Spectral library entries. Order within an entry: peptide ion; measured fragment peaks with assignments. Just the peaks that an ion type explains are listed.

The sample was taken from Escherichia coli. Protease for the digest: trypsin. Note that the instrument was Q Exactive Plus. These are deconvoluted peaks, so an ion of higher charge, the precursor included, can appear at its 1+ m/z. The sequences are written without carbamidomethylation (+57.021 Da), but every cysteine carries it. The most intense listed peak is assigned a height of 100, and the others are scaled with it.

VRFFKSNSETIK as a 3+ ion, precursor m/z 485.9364
129.103 36 y(1)-H2O
130.086 8 y(1)-NH3
147.113 9 y(1)
361.242 2 y(3)
374.221 3 b(6)-H2O 2+
383.225 7 b(6) 2+
475.254 2 b(8)-NH3 2+
480.257 2 prec-NH3 3+
550.319 7 b(4)
589.799 3 b(10)-H2O 2+
598.802 4 b(10) 2+
678.411 2 b(5)
691.359 2 y(6)
778.400 3 y(7)
1455.792 100 prec
Confidence in the match: near certain, 99%